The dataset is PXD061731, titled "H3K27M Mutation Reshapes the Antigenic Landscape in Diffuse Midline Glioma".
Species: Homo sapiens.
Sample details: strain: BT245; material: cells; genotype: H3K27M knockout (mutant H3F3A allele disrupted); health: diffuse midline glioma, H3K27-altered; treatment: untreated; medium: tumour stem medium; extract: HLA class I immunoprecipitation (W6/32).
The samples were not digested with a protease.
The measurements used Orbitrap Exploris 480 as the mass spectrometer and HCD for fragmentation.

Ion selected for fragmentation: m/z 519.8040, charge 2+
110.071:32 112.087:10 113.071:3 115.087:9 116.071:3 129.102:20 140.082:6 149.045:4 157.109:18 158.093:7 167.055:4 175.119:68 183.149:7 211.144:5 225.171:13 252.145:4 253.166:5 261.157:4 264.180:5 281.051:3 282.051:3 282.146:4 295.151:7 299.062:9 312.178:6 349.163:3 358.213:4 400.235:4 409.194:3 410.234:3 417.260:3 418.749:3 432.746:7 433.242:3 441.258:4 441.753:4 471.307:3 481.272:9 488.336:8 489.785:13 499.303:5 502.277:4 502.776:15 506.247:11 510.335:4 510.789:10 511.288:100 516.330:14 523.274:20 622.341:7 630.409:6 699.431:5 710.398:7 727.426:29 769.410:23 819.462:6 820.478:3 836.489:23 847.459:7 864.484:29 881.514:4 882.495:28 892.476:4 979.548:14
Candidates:
- RLFVPNHR (almost certain)
Mods: none; Formula: C47H75N17O10; Theoretical neutral mass: 1037.5883 Da; Precursor error: +5.0 ppm; Share of listed intensity explained: 70%; Backbone bonds with an ion: 6 of 7; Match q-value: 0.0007; Organism: Homo sapiens; Neutral mass: 1037.593 Da
Assigned peaks: 511.288 precursor-NH3++ | 175.119 y1 | 110.071 imm. H | 727.426 b6 | 864.484 b7 | 882.495 y7 | 836.489 a7 | 769.410 y6 | 523.274 y4 | 157.109 y1-H2O | 516.330 b4 | 506.247 y4-NH3 | 112.087 imm. R-NH3 | 488.336 a4 | 622.341 y5 | 847.459 b7-NH3 | 432.746 b7++ | 295.151 y2-NH3 | 710.398 b6-NH3 | 158.093 y1-NH3 | 312.178 y2 | 253.166 b2-NH3 | 699.431 a6 | 499.303 b4-NH3 | 441.753 y7++ | 400.235 b3-NH3 | 409.194 y3-NH3 | 417.260 b3 | 433.242 y7-NH3++ | 349.163 int(PNH)